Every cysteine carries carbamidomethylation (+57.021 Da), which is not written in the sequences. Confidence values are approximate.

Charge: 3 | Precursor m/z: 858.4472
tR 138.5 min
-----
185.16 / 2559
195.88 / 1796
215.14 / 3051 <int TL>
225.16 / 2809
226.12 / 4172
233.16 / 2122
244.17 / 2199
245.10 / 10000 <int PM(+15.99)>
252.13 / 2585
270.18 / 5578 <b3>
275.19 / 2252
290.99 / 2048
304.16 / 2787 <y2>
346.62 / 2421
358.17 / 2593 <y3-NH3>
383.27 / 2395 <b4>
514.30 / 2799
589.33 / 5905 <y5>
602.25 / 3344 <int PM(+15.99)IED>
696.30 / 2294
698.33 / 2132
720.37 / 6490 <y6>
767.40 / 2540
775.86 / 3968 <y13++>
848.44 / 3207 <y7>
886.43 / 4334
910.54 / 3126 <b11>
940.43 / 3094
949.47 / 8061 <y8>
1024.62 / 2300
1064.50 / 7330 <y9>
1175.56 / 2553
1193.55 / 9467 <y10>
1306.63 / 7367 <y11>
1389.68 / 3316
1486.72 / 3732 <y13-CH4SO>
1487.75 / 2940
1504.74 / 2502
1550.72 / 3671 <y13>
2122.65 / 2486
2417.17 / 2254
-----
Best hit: IGVLVGSGIGGLPM(+15.99)IEDTQMTLAER
Estimated probability: 99%
Modified residues: oxidation on M14; Molecular formula: C110H189N29O37S2; Calculated monoisotopic mass: 2572.3241 Da; Error: -1.7 ppm; Backbone bonds with an ion: 12 of 24; Protein match: 3-oxoacyl-[acyl-carrier-protein] synthase 2 (fabF, Q1LKM3); Position in protein: 101-125; Species: Cupriavidus metallidurans; Precursor neutral mass: 2572.320 Da

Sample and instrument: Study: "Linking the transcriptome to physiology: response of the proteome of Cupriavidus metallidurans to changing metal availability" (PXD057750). The sample was taken from Cupriavidus metallidurans CH34. Experimental condition: medium: Tris-buffered mineral salt medium with sodium gluconate. Protease: trypsin. Setup: Orbitrap Exploris 480, HCD.